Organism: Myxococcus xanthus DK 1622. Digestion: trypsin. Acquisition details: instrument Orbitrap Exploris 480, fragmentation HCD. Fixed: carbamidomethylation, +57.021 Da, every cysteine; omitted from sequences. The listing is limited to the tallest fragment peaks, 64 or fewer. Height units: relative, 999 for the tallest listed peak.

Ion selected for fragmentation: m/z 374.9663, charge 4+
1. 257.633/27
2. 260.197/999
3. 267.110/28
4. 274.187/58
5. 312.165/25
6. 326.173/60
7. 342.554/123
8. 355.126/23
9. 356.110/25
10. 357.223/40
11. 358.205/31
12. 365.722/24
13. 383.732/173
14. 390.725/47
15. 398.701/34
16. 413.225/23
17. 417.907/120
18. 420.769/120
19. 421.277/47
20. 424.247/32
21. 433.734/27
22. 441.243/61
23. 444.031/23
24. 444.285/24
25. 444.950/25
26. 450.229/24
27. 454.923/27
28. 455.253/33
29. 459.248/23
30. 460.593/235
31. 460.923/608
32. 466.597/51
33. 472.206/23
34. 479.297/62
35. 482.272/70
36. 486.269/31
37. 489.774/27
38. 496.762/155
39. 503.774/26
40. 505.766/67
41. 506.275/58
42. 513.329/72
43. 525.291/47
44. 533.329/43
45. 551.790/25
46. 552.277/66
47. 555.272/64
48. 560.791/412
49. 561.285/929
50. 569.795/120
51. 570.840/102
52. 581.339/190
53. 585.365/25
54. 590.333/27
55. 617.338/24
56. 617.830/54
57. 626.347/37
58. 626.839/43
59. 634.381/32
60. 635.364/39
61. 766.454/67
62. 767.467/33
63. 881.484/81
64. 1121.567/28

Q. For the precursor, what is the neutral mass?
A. 1495.836 Da, i.e. (m/z − 1.00728) × 4.

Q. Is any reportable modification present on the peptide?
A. No, none to report.

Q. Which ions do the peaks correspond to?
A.
mz,ion
260.197,y2
496.762,b9-NH3 2+
342.554,y9 3+
420.769,y7 2+
570.840,y10 2+
513.329,y9 2+
482.272,internal-RPLD
326.173,internal-PLD
466.597,y12 3+
635.364,y11 2+
585.365,y5
413.225,b11 3+
472.206,b4

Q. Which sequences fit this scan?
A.
1. VQEDGKVRPLDIK [confident]

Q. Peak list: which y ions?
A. y2, y5, y7, y9, y10, y11 and y12.

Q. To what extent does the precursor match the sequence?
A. Using the theoretical m/z of 374.9662, one obtains an error of +0.2 ppm.